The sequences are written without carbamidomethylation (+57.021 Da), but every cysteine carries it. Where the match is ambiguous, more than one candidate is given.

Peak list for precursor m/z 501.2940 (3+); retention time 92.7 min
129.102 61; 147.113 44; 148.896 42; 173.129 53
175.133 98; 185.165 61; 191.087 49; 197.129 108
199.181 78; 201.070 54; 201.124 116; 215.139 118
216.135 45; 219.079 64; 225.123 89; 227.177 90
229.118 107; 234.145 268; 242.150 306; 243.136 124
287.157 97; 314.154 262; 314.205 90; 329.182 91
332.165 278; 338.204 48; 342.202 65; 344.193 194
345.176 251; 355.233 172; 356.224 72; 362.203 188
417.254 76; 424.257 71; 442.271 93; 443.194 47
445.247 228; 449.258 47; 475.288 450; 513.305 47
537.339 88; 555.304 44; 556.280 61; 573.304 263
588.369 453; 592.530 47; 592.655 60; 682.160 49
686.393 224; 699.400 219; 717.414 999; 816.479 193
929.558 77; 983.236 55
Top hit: MSLLQLVEILQSK 99%
Modified residues: none | Formula: C67H120N16O20S | Calculated monoisotopic mass: 1500.8586 Da | Error: +1.1 ppm | Source protein: Unconventional myosin-Ic (MYO1C, O00159)
Assigned peaks: y1 (147.113), y2 (234.145), y3 (362.203), y4 (475.288), y5 (588.369), y6 (717.414), y7 (816.479), y8 (929.558), b2 (219.079), b3 (332.165), b4 (445.247), b5 (573.304), b6 (686.393), y1-H2O (129.102), y2-H2O (216.135), y3-H2O (344.193), y3-NH3 (345.176), y6-H2O (699.400), b2-H2O (201.070), b3-H2O (314.154), b5-H2O (555.304), b5-NH3 (556.280), a2 (191.087), a4 (417.254), int. SL-CO (173.129), int. LL-CO (199.181), int. SL (201.124), int. EI-CO (215.139), int. EI-H2O (225.123), int. LL (227.177), int. VE (229.118), int. LQ (242.150), int. EI (243.136), int. SLL (314.205), int. LQS (329.182), int. LVE (342.202), int. LLQ (355.233)

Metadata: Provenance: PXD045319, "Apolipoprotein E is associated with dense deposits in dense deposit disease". This sample is of Homo sapiens origin. The study compares the glomerular proteome of two forms of C3 glomerulopathy, dense deposit disease and C3 glomerulonephritis, to explain why deposits appear dense only in dense deposit disease. Glomeruli were laser-microdissected from kidney biopsies of patient cases and controls and analysed by label-free LC-MS/MS. Sample conditions: material: laser-microdissected glomeruli (FFPE kidney biopsy). The proteins were cleaved with trypsin.